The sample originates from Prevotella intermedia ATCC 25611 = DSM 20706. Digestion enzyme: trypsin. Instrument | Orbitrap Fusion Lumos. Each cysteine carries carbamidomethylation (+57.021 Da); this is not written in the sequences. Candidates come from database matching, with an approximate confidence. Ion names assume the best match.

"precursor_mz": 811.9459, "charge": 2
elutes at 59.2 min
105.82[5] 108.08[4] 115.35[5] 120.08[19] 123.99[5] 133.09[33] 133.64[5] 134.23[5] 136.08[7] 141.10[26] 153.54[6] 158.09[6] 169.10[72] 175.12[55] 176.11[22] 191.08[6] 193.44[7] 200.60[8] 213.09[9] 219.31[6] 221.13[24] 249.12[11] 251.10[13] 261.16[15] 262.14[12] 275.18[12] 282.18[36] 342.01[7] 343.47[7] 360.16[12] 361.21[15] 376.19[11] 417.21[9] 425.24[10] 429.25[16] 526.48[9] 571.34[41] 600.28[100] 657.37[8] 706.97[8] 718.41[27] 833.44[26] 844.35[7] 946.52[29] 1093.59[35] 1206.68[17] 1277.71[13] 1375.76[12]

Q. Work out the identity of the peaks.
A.
120.08: immonium F
221.13: a2
249.12: b2
262.14: y2
282.18: PAL internal
360.16: DFP internal
361.21: y3
376.19: FID internal
417.21: b4
425.24: PLVD internal
429.25: PALF internal
571.34: y5
718.41: y6
833.44: y7
946.52: y8
1093.59: y9
1206.68: y10
1277.71: y11

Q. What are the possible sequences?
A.
#1 FTPALFIDFPLVDK (99%)

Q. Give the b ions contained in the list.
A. b2 and b4.